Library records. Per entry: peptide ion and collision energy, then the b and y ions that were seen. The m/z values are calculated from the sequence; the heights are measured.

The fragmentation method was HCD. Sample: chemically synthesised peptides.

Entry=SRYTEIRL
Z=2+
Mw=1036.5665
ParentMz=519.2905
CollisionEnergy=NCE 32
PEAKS
'132.102','50' "y(1)"
'244.140','120' "b(2)"
'288.203','380' "y(2)"
'401.287','599' "y(3)"
'407.204','20' "b(3)"
'453.743','270' "b(7)++"
'475.775','30' "y(7)++"
'508.251','70' "b(4)"
'530.330','100' "y(4)"
'631.377','220' "y(5)"
'637.294','999' "b(5)"
'750.378','240' "b(6)"
'794.441','549' "y(6)"
END

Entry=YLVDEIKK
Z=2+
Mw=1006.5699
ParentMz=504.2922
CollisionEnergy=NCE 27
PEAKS
'147.113','40' "y(1)"
'275.208','60' "y(2)"
'277.155','350' "b(2)"
'366.219','40' "y(6)++"
'376.223','20' "b(3)"
'388.292','30' "y(3)"
'422.761','70' "y(7)++"
'491.250','10' "b(4)"
'517.334','50' "y(4)"
'620.293','20' "b(5)"
'632.361','220' "y(5)"
'731.430','999' "y(6)"
'733.377','10' "b(6)"
'844.514','190' "y(7)"
END

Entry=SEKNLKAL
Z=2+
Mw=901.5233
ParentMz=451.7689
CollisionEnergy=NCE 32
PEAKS
'132.102','879' "y(1)"
'203.139','999' "y(2)"
'217.082','529' "b(2)"
'230.114','40' "b(4)++"
'331.234','460' "y(3)"
'343.732','460' "y(6)++"
'345.177','120' "b(3)"
'350.703','140' "b(6)++"
'386.222','859' "b(7)++"
'408.253','80' "y(7)++"
'444.318','210' "y(4)"
'459.220','579' "b(4)"
'558.361','440' "y(5)"
'572.304','769' "b(5)"
'686.456','729' "y(6)"
'700.399','200' "b(6)"
'771.436','140' "b(7)"
END

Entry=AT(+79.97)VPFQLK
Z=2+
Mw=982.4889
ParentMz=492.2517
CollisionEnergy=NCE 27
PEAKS
'147.113','30' "y(1)"
'253.058','40' "b(2)"
'260.197','20' "y(2)"
'316.692','310' "y(5)++"
'366.226','10' "y(6)++"
'388.255','20' "y(3)"
'535.324','50' "y(4)"
'632.377','999' "y(5)"
'731.445','80' "y(6)"
END

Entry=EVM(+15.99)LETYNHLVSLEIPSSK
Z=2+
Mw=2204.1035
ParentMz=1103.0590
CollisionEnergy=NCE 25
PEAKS
'376.154','40' "b(3)"
'418.230','999' "y(4)"
'489.238','20' "b(4)"
'531.314','190' "y(5)"
'660.356','110' "y(6)"
'860.472','170' "y(8)"
'915.486','30' "y(16)++"
'959.541','110' "y(9)"
'989.004','140' "y(17)++"
'1072.625','40' "y(10)"
'1133.493','30' "b(9)"
'1209.684','80' "y(11)"
'1246.577','90' "b(10)"
'1323.727','100' "y(12)"
'1345.646','160' "b(11)"
'1432.678','30' "b(12)"
'1486.790','80' "y(13)"
'1545.762','50' "b(13)"
'1587.838','100' "y(14)"
'1674.804','130' "b(14)"
'1787.888','490' "b(15)"
'1829.964','30' "y(16)"
END

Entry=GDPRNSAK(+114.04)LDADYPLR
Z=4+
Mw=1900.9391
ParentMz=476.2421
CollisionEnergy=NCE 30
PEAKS
'173.056','130' "b(2)"
'175.119','170' "y(1)"
'193.132','220' "y(3)++"
'274.663','30' "y(4)++"
'288.203','160' "y(2)"
'349.664','20' "b(7)++"
'385.256','999' "y(3)"
'426.210','10' "b(4)"
'470.733','40' "b(8)++"
'527.275','60' "b(9)++"
'548.319','290' "y(4)"
'577.304','70' "y(14)+++"
'584.789','40' "b(10)++"
'602.820','40' "y(9)++"
'620.307','30' "b(11)++"
'663.346','140' "y(5)"
'677.821','110' "b(12)++"
'698.322','50' "b(7)"
'734.383','120' "y(6)"
'849.410','170' "y(7)"
'940.460','40' "b(8)"
'962.494','70' "y(8)"
END

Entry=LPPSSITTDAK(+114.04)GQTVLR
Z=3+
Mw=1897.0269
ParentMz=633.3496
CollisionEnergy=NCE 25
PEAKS
'175.119','30' "y(1)"
'211.144','170' "b(2)"
'288.203','30' "y(2)"
'387.271','20' "y(3)"
'458.272','40' "y(7)++"
'482.261','20' "b(5)"
'488.319','50' "y(4)"
'493.791','60' "y(8)++"
'551.304','20' "y(9)++"
'595.345','40' "b(6)"
'601.828','20' "y(10)++"
'613.325','10' "b(11)++"
'616.378','20' "y(5)"
'652.352','30' "y(11)++"
'673.399','210' "y(6)"
'696.393','10' "b(7)"
'708.894','10' "y(12)++"
'752.410','30' "y(13)++"
'795.926','40' "y(14)++"
'797.440','10' "b(8)"
'805.923','10' "b(15)++"
'844.452','999' "y(15)++"
'892.979','90' "y(16)++"
'912.467','20' "b(9)"
'915.537','30' "y(7)"
'983.504','20' "b(10)"
'986.574','20' "y(8)"
'1101.601','20' "y(9)"
'1202.649','20' "y(10)"
'1303.696','20' "y(11)"
END

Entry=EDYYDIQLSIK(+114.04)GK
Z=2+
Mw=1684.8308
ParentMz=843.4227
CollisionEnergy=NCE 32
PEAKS
'147.113','50' "y(1)"
'204.134','350' "y(2)"
'245.077','779' "b(2)"
'408.140','539' "b(3)"
'446.272','999' "y(3)"
'559.356','330' "y(4)"
'646.388','969' "y(5)"
'686.230','310' "b(5)"
'759.472','829' "y(6)"
'799.314','110' "b(6)"
'887.531','979' "y(7)"
'927.373','80' "b(7)"
'1000.615','599' "y(8)"
'1115.642','939' "y(9)"
'1278.705','350' "y(10)"
END

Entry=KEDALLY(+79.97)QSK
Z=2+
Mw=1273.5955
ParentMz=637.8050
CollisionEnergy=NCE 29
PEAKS
'147.113','150' "y(1)"
'234.145','310' "y(2)"
'258.145','160' "b(2)"
'362.203','170' "y(3)"
'373.172','360' "b(3)"
'416.204','50' "y(6)++"
'444.209','140' "b(4)"
'457.207','20' "b(7)++"
'557.293','310' "b(5)"
'564.752','20' "b(9)++"
'605.233','679' "y(4)"
'670.377','320' "b(6)"
'718.317','749' "y(5)"
'831.401','569' "y(6)"
'902.438','599' "y(7)"
'913.407','190' "b(7)"
'1017.465','999' "y(8)"
'1041.465','180' "b(8)"
'1128.497','529' "b(9)"
'1146.508','769' "y(9)"
END

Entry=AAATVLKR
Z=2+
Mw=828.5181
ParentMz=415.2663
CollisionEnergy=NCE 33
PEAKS
'143.081','679' "b(2)"
'175.119','619' "y(1)"
'214.119','110' "b(3)"
'258.187','70' "y(4)++"
'303.214','130' "y(2)"
'308.711','260' "y(5)++"
'315.166','50' "b(4)"
'344.229','270' "y(6)++"
'379.748','200' "y(7)++"
'416.298','589' "y(3)"
'515.366','569' "y(4)"
'616.414','809' "y(5)"
'687.451','999' "y(6)"
'758.488','140' "y(7)"
END

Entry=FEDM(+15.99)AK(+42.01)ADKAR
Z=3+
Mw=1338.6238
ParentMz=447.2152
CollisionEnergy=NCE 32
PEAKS
'175.119','310' "y(1)"
'246.156','230' "y(2)"
'277.118','180' "b(2)"
'280.661','40' "y(5)++"
'365.714','240' "y(6)++"
'374.251','589' "y(3)"
'401.233','380' "y(7)++"
'474.750','300' "y(8)++"
'489.278','360' "y(4)"
'532.264','440' "y(9)++"
'560.315','999' "y(5)"
'596.785','190' "y(10)++"
'730.421','380' "y(6)"
'801.458','440' "y(7)"
END

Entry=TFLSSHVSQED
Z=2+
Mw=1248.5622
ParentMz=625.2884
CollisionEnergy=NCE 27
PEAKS
'134.045','300' "y(1)"
'249.123','949' "b(2)"
'263.087','180' "y(2)"
'362.207','110' "b(3)"
'772.399','170' "b(7)"
'801.337','130' "y(7)"
'859.431','140' "b(8)"
'888.369','400' "y(8)"
'987.489','290' "b(9)"
'1001.453','999' "y(9)"
END

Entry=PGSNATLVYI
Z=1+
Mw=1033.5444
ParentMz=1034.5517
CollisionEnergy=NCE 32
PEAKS
'242.114','301' "b(3)"
'356.156','438' "b(4)"
'427.194','999' "b(5)"
'528.241','534' "b(6)"
'641.325','985' "b(7)"
'740.394','452' "b(8)"
END